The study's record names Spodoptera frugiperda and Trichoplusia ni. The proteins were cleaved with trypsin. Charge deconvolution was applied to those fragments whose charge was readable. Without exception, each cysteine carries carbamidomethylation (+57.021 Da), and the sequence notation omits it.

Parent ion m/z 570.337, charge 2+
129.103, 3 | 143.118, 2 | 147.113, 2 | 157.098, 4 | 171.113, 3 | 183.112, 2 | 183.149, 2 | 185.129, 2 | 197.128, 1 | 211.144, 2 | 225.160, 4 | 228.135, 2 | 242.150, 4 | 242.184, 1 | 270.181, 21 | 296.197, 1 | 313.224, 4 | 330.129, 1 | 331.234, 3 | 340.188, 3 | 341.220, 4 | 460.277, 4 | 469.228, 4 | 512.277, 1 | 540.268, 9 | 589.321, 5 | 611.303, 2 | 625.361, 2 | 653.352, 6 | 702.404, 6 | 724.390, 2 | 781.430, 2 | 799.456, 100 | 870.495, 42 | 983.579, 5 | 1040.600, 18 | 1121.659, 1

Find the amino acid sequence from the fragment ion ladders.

The precursor ion at m/z 570.337 carries charge 2+, so its neutral mass is 1138.659 Da.

The y series is read from the C-terminus and starts from water plus a proton (19.018):
y1 147.113: +128.095 = K
y3 331.234: +184.121 = a gap that fits A + L/I (order open)
y4 460.277: +129.043 = E
y5 589.321: +129.044 = E
y6 702.404: +113.083 = L/I
y7 799.456: +97.052 = P
y8 870.495: +71.039 = A
y9 983.579: +113.084 = L/I
y10 1040.600: +57.021 = G
MH+ minus the last y ion: 99.07 = V

From the N-terminus, the b series, with one proton (1.007) as its origin:
b 157.098: +156.091 = a gap that fits R, or G + V (order open)
b 270.181: +113.083 = L/I
b 341.220: +71.039 = A

Putting the steps together: VGLAPLEE{184.121}K. This is not a full sequence. Leu and Ile weigh the same, so both are written L.

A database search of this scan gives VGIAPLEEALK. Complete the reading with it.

184.121 Da is AL, whose residues add up to 184.121.
Peptide mass: 1138.660 Da (calculated).

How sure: near certain
What each peak is:
- 129.103: a2+
- 143.118: GI-CO internal
- 147.113: y1+
- 157.098: b2+
- 171.113: GI internal
- 183.149: PL-CO internal
- 185.129: IA internal
- 211.144: PL internal
- 242.150: GIA internal
- 242.184: a3+
- 270.181: b3+
- 313.224: y3-H2O+
- 330.129: EEA internal
- 331.234: y3+
- 340.188: PLE internal
- 341.220: b4+
- 460.277: y4+
- 469.228: PLEE internal
- 540.268: PLEEA internal
- 589.321: y5+
- 653.352: PLEEAL internal
- 702.404: y6+
- 799.456: y7+
- 870.495: y8+
- 983.579: y9+
- 1040.600: y10+